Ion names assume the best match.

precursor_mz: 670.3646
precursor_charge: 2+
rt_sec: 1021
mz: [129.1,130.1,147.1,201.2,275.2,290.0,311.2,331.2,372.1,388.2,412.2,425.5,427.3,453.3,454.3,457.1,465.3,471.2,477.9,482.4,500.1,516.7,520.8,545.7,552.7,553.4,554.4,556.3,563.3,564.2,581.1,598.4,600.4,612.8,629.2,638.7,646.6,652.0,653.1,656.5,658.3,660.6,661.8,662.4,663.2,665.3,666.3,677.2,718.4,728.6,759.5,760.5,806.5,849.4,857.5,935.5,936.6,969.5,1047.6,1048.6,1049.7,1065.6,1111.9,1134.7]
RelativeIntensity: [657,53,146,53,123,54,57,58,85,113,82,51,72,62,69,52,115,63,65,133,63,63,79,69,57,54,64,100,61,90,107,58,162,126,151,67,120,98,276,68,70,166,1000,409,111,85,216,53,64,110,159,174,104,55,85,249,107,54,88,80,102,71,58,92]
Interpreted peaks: 129.1 is y(1)-H2O | 147.1 is y(1) | 275.2 is y(2) | 388.2 is y(3) | 412.2 is b(7)^2 | 454.3 is a(4) | 465.3 is b(4)-NH3 | 482.4 is b(4) | 563.3 is b(5)-H2O | 564.2 is b(5)-NH3 | 581.1 is b(5) | 646.6 is y(5) | 661.8 is p-H2O^2 | 759.5 is y(6) | 806.5 is b(7)-NH3 | 935.5 is b(8)-NH3 | 936.6 is b(8)-NH3 isotope | 1047.6 is b(9)-H2O | 1065.6 is b(9)
Rank 1: QSEHVIEELKK
Certainty: very strong
Calculated monoisotopic mass: 1338.7143 Da
Precursor mass error: +0.2 ppm
Bond coverage: 7 of 10
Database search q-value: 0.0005
Source protein: Uncharacterized protein (TGME49_244470, S8GFE9)
Residues: 1712-1722
Neutral mass: 1338.715 Da
Residues the ladder does not order: Q1-H4

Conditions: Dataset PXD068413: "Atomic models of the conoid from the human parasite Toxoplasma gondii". The biological material was derived from Toxoplasma gondii. Digestion of the proteins employed trypsin. The peptides were measured on Orbitrap Eclipse. Low-resolution MS/MS; allow 0.5 m/z on fragment masses.